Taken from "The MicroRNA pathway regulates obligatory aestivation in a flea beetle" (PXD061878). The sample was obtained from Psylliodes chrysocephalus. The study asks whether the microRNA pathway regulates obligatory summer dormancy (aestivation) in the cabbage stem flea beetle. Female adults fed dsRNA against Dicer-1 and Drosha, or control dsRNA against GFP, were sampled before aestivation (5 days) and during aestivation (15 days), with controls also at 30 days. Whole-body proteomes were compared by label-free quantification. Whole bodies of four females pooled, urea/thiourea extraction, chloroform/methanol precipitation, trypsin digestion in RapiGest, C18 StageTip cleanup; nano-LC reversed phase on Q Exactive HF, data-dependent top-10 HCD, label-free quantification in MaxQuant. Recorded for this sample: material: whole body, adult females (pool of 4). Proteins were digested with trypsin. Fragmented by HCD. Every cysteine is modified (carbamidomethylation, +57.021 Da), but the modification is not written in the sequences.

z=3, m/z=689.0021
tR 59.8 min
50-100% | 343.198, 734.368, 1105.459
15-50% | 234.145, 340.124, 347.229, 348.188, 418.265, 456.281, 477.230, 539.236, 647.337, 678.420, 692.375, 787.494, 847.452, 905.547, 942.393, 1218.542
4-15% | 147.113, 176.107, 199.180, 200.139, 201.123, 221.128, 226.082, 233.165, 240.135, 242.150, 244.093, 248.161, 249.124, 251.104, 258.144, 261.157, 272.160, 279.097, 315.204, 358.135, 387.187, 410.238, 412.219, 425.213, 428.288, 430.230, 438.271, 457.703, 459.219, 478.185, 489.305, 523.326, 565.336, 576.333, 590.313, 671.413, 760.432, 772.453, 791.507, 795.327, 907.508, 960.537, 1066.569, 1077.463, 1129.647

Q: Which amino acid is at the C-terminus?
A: Lysine, i.e. K.

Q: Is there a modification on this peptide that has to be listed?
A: No, nothing to report.

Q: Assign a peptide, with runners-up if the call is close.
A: ADNIDHEFYLISGLESNK (almost certain)

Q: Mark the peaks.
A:
147.113 y1
240.135 internal ISG-18
258.144 internal ISG
261.157 y2
348.188 y3
387.187 internal SGLE
459.219 y4-18
477.230 y4
590.313 y5
647.337 y6
734.368 y7
795.327 b7
847.452 y8
942.393 b8
960.537 y9
1077.463 a9
1105.459 b9
1218.542 b10
Likely also present: ENNINIIFAVTK, charge 2, m/z 688.39; its peaks: b2 244.093, y2 248.161, y3 347.229, b3 358.135, y4 418.265, y5 565.336, y6 678.420, y7 791.507, y8 905.547